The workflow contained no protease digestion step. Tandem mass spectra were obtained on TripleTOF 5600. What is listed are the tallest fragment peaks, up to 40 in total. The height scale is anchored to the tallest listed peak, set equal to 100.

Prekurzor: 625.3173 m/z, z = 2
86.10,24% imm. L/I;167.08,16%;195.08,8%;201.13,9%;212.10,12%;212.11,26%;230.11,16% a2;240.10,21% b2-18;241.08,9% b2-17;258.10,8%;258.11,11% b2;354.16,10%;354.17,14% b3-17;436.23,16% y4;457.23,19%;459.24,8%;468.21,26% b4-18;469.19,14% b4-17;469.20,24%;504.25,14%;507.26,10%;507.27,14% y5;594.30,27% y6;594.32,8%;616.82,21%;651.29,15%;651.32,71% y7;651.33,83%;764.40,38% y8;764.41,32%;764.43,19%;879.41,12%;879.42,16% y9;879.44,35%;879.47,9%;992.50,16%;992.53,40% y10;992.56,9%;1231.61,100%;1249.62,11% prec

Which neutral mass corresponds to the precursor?
First m/z − 1.00728, then × 2: 1248.620 Da.

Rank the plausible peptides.
1. QELDLGSAGGRF (confidence 99%)

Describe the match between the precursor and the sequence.
Compared with the calculated m/z (625.3122), the error amounts to +8.1 ppm.